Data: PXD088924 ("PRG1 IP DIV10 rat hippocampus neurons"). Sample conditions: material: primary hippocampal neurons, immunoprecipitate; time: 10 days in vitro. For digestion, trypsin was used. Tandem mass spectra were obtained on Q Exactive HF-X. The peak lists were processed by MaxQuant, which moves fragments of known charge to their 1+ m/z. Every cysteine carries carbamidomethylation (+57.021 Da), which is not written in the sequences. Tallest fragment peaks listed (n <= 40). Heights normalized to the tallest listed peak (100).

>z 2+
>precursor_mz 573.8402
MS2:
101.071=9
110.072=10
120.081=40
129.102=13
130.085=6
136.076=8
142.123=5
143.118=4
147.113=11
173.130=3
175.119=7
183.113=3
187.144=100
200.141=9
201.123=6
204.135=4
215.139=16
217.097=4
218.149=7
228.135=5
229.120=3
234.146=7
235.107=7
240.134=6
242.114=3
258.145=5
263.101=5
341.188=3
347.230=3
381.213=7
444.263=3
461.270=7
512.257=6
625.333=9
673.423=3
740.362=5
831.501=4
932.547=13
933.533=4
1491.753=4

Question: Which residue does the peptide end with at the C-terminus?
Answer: Lysine, symbol K.

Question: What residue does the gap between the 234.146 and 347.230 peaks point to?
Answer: Between the peaks lies a gap of 113.084, matching leucine or isoleucine (L/I), for which the residue mass is 113.084.

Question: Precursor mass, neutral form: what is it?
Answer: Computed: 1145.666 Da. Method: (m/z − 1.00728) × 2.

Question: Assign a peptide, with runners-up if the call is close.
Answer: TITGTVLNISK (99%)

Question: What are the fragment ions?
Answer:
- 187.144: a2
- 215.139: b2
- 932.547: y9
- 129.102: y1-18
- 147.113: y1
- 200.141: internal LN-28
- 234.146: y2
- 461.270: y4
- 240.134: internal GTV-18
- 130.085: y1-17
- 201.123: internal TV
- 258.145: internal GTV
- 228.135: internal LN
- 831.501: y8
- 347.230: y3
- 183.113: internal TV-18
- 173.130: internal TV-28
- 673.423: y6

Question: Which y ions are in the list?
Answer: y1, y2, y3, y4, y6, y8 and y9.

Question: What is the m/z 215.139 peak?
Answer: You are looking at b2 at m/z 215.139, which corresponds to the first 2 residues (TI), charge 1+.